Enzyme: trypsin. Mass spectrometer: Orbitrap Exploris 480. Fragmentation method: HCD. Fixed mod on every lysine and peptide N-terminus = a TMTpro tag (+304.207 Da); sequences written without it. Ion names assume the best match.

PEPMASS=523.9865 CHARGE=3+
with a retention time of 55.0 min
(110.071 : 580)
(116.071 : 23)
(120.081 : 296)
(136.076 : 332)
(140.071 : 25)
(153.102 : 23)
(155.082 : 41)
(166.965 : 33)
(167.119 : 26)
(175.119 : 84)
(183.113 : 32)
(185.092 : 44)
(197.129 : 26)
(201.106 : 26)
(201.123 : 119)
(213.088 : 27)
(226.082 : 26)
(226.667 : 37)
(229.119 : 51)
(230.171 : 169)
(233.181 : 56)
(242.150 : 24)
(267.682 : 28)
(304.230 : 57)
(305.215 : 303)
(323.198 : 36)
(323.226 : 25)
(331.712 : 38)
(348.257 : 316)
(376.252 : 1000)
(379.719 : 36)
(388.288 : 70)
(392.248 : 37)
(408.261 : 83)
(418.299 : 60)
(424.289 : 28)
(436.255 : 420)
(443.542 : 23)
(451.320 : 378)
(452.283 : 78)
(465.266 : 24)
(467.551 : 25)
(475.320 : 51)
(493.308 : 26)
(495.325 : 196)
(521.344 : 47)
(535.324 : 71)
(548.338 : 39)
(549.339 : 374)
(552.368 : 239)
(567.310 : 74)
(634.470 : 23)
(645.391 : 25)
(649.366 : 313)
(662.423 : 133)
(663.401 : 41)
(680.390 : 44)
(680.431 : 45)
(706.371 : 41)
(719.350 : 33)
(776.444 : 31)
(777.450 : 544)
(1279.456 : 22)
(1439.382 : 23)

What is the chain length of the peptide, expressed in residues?
Residue count: 8.

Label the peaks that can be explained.
y1 +K = 451.320 | y2 +T = 552.368 | y3 +Q = 680.431 | b1 +M = 436.255 | b2 +L = 549.339 | b3 +L = 662.423 | b4 +D = 777.450 | y2-H2O++ = 267.682 | y3-NH3 = 663.401 | y3-H2O++ = 331.712 | a1 = 408.261 | a2 = 521.344 | cleaved tag = 305.215

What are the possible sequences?
MLLDLQTK (prob. 99%)

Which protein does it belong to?
Hyaluronan mediated motility receptor (HMMR, O75330), residues 511 to 518.

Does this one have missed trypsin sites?
There are none.